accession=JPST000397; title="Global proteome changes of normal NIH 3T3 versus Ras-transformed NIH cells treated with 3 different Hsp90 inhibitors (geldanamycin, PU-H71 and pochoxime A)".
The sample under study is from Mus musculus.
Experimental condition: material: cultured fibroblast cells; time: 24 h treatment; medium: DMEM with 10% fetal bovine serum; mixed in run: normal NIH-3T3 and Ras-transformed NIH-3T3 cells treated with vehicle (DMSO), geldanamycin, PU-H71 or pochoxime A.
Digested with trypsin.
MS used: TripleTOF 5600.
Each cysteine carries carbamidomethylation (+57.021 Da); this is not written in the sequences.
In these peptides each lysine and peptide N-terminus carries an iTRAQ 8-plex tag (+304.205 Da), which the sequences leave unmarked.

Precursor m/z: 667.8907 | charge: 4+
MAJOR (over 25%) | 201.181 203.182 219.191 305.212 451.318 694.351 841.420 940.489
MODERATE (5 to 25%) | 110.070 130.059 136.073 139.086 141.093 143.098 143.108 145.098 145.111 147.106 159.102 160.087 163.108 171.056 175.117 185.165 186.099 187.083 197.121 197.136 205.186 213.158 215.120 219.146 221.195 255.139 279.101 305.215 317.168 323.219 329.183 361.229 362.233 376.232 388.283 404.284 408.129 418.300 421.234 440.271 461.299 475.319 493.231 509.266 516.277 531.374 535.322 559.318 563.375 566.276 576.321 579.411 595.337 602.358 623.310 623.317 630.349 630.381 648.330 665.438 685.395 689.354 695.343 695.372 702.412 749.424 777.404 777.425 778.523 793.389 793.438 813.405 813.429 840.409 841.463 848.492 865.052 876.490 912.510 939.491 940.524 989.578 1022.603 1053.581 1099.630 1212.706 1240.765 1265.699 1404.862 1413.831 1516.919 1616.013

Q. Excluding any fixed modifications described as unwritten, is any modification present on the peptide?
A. Yes. To report: oxidation on M2.

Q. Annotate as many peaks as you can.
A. b6 841.420, b5 694.351, y1 451.318, b7 940.489, cleaved tag 305.212, b8 1053.581, immonium Y 136.073, b5-CH4SO 630.349, b7-CH4SO 876.490, b1 362.233, y4++ 563.375, b8-CH4SO 989.578, y7 1516.919, b4 623.310, y6++ 702.412, b4-CH4SO 559.318, b10 1265.699, y5 1240.765, y8 1616.013, y9++ 865.052, b2 509.266

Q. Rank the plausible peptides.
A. GM[Oxidation]GGAFVLVLYDEIKK
Confidence: firm, 99%

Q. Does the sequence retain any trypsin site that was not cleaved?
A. The number of missed sites is 1: after K15.

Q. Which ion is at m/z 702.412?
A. The identity of the m/z 702.412 peak is y6++: the last 6 residues (YDEIKK), charge 2+.

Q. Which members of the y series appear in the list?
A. y1, y4, y5, y6, y7, y8 and y9.

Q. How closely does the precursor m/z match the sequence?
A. That is an error of -3.8 ppm, since the calculated m/z is 667.8932.